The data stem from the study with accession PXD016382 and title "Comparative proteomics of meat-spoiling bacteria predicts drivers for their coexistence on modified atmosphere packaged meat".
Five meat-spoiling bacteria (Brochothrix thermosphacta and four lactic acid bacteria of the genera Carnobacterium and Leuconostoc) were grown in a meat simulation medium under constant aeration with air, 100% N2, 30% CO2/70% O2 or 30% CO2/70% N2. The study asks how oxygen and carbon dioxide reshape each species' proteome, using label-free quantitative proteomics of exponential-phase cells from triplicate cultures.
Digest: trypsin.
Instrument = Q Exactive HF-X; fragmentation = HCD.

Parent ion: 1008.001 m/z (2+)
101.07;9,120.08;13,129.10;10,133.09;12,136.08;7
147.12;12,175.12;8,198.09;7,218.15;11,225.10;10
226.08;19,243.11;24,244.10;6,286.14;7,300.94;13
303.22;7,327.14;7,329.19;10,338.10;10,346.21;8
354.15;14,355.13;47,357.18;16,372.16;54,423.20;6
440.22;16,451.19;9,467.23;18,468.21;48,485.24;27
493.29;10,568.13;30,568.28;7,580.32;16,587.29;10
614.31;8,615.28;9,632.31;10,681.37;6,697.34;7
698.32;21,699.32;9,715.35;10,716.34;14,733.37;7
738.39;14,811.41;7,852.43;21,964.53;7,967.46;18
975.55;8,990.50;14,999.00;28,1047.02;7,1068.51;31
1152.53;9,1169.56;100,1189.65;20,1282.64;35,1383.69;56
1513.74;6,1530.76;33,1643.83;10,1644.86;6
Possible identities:
1. QNELFTITTDNGTSFQAK | almost certain
Mods: none
Chemical formula: C87H135N23O32
Calculated monoisotopic mass: 2013.9643 Da
Share of listed intensity explained: 74%
Order not fixed by the main ion series: Q1-N2
Peak assignments: y11 (1169.56) | y13 (1383.69) | b3 (372.16) | b4-NH3 (468.21) | b3-NH3 (355.13) | y12 (1282.64) | y14 (1530.76) | y10 (1068.51) | p-H2O++ (999.00) | b4 (485.24) | b2 (243.11) | y8 (852.43) | b2-NH3 (226.08) | y9 (967.46) | b4-H2O (467.23) | NEL internal (357.18) | y5 (580.32) | y7 (738.39) | b3-H2O (354.15) | b6-NH3 (716.34) | imm. F (120.08) | y1 (147.12) | y2 (218.15) | b5 (632.31) | y4 (493.29) | b2-H2O (225.10) | y1-H2O (129.10) | b6-H2O (715.35) | y3-NH3 (329.19) | b5-NH3 (615.28) | y11-NH3 (1152.53) | a1 (101.07) | y3 (346.21) | b5-H2O (614.31) | y14-NH3 (1513.74) | y6 (681.37) | NE internal (244.10)